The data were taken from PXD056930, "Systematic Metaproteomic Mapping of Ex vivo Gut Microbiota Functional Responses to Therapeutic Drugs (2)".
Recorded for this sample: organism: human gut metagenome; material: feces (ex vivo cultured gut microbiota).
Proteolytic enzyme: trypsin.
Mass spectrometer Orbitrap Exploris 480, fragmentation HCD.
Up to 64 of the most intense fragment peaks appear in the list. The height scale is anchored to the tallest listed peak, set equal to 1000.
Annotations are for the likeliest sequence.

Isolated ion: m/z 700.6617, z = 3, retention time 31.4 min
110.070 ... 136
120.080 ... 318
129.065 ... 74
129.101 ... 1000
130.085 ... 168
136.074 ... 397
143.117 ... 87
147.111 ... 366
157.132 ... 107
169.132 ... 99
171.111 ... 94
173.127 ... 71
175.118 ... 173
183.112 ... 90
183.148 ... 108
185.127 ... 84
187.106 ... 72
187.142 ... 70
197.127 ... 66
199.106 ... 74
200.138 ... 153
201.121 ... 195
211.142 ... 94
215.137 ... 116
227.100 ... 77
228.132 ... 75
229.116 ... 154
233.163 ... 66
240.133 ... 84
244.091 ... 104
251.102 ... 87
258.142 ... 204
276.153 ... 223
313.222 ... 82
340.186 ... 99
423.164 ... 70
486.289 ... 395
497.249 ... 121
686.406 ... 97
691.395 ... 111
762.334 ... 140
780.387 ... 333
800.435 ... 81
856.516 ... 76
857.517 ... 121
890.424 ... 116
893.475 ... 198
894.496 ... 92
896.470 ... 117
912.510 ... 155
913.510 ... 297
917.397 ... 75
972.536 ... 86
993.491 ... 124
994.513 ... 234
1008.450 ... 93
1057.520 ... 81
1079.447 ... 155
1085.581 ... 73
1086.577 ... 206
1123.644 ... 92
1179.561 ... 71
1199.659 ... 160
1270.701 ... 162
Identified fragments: none
Top candidate: no reliable match
Precursor neutral mass: 2098.963 Da
Some peaks fit a peptide that may have been co-isolated: KAINDGISLPIEK, 2+, precursor 699.40. Ions: y1 147.111, b2 200.138, y2 276.153, b3 313.222, y4 486.289, y6 686.406, y8 856.516, b9 912.510, y10 1085.581